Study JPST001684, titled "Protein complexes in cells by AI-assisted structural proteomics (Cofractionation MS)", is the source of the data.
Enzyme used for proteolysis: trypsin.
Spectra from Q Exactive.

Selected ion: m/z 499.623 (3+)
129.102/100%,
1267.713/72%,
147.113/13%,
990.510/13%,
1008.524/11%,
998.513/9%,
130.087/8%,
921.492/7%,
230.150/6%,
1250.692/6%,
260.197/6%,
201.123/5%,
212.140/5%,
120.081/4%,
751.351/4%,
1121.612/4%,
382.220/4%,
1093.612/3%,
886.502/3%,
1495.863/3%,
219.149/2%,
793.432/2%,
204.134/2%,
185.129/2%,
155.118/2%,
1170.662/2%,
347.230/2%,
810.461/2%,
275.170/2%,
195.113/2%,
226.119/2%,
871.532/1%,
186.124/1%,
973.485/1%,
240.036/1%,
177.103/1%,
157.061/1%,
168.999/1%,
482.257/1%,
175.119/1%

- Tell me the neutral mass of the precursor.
  1495.847 Da, calculated as (m/z − 1.00728) × 3.

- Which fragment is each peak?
  y_1-18	129.102
y_1-17	130.087
y_1	147.113
b_2-18	212.140
b_2	230.150
y_2	260.197
y_3	347.230
int PQR	382.220
y_8	886.502
y_10	1170.662
y_11-17	1250.692
y_11	1267.713

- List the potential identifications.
    TKPQRPSLNQSIK (confident, 99%)